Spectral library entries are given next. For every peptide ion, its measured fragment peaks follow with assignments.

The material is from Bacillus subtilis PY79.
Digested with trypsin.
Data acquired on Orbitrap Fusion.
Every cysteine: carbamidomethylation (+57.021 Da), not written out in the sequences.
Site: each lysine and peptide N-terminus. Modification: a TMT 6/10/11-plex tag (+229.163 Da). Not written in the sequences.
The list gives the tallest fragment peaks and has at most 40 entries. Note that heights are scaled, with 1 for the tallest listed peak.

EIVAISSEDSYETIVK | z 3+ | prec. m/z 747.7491
102.055; 0.06 imm. E
110.071; 0.17
120.081; 0.18
136.076; 0.40 imm. Y
175.119; 0.12
176.160; 0.05
213.087; 0.08
223.108; 0.05
230.170; 0.42 whole tag
248.181; 0.05
259.265; 1.00
359.213; 0.07 b1
376.276; 0.57 y1
419.141; 0.05 internal-SSED
433.298; 0.07
472.298; 0.14 b2
475.345; 0.64 y2
504.335; 0.09
552.311; 0.07
571.367; 0.25 b3
588.430; 0.15 y3
642.404; 0.66 b4
668.374; 0.16
689.478; 0.19 y4
698.442; 0.07
707.395; 0.12
732.372; 0.07
755.489; 0.44 b5
818.519; 0.09 y5
824.509; 0.11 b6-H2O
842.520; 0.18 b6
911.542; 0.08 b7-H2O
929.548; 0.06 b7
1058.595; 0.05 b8
1173.623; 0.12 b9
1242.642; 0.11 b10-H2O
1260.653; 0.06 b10
1615.859; 0.06
1843.982; 0.07
2014.093; 0.07
Reliability: 99%

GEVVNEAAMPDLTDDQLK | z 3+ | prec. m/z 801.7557
102.055; 0.06 imm. E
110.071; 0.15
115.086; 0.06
120.081; 0.11
136.076; 0.17
175.119; 0.09
183.150; 0.07
211.145; 0.07
213.087; 0.12 internal-PD
230.171; 0.38 whole tag
244.093; 0.12 internal-NE
248.181; 0.08
259.268; 1.00
301.115; 0.07
376.277; 0.46 y1
416.235; 0.07 b2
489.361; 0.17 y2
515.304; 0.19 b3
586.414; 0.12
614.373; 0.25 b4
617.420; 0.09 y3
621.346; 0.07
716.875; 0.08
721.365; 0.08
728.415; 0.23 b5
738.392; 0.85 y11^2
775.421; 0.06
780.923; 0.09
793.913; 0.09
816.504; 0.36
857.458; 0.26 b6
877.400; 0.07
928.495; 0.18 b7
948.520; 0.08 y6
976.470; 0.08
999.533; 0.16 b8
1113.529; 0.10
1241.586; 0.07
1273.672; 0.09
1428.686; 0.07
Reliability: 99%

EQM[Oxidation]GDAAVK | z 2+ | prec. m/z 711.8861
176.160; 0.03
178.234; 0.03
188.159; 0.03
230.170; 0.25 whole tag
248.181; 0.04
259.267; 0.89
273.213; 0.02
331.218; 0.09 a1
359.213; 0.13 b1
376.276; 0.16 y1
402.255; 0.03
459.277; 0.08 a2
475.345; 0.07 y2
487.272; 0.09 b2
546.382; 0.06 y3
570.310; 0.03 b3-CH4SO
617.419; 0.15 y4
636.861; 0.02
637.362; 0.11
644.367; 0.03
675.857; 0.04
704.374; 0.02
717.459; 0.04
742.358; 0.20 b5-CH4SO
789.468; 0.09 y6
806.356; 0.03 b5
813.395; 0.08 b6-CH4SO
872.504; 0.07 y7-CH4SO
884.432; 0.12 b7-CH4SO
983.508; 0.06
1000.563; 0.05 y8-CH4SO
1129.608; 0.04
1183.623; 0.06
1192.580; 0.02
1200.638; 0.41
1201.696; 0.03
1264.627; 0.05
1340.756; 0.07
1358.769; 1.00
1422.765; 0.11 precursor
Reliability: 99%